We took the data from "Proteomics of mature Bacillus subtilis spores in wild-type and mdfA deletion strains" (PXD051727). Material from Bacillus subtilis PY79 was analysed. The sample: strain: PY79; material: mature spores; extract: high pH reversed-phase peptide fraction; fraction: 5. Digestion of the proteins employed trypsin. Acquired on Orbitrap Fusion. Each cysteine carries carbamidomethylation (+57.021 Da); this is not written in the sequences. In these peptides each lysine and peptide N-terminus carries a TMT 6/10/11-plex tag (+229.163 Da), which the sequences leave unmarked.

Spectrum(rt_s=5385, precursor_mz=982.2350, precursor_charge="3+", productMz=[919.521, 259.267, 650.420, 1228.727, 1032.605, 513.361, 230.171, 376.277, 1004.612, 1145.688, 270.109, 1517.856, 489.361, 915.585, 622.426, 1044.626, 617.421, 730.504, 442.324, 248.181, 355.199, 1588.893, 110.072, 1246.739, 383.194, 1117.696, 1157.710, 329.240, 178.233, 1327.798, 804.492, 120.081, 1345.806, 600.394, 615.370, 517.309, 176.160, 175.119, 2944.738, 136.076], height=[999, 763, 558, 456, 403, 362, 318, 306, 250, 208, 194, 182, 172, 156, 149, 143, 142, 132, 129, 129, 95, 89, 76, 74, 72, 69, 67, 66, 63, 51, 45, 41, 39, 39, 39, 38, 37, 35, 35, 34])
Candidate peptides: {"VLAHPGDIITVGDAAQIEGQLQLK": "secure"}
Chemical formula: C126[13C]8H224N32[15N]2O39
Mass error: +1.1 ppm
Cleavages seen: 19 of 23
Protein match: Stage V sporulation protein AA (spoVAA, P40866)
Order not shown by the fragments: P5-G6, G12-D13, A15-Q16, G19-Q20
Fragment matches: 110.072 = immonium H, 230.171 = intact tag, 270.109 = int. PGD, 329.240 = b1+, 376.277 = y1+, 383.194 = int. PGDI, 442.324 = b2+, 489.361 = y2+, 513.361 = b3+, 600.394 = y3-NH3+, 617.421 = y3+, 622.426 = a4+, 650.420 = b4+, 730.504 = y4+, 804.492 = b6+, 915.585 = y6+, 919.521 = b7+, 1004.612 = a8+, 1032.605 = b8+, 1044.626 = y7+, 1117.696 = a9+, 1145.688 = b9+, 1157.710 = y8+, 1228.727 = b10-H2O+, 1246.739 = b10+, 1327.798 = b11-H2O+, 1345.806 = b11+, 1517.856 = b13+, 1588.893 = b14+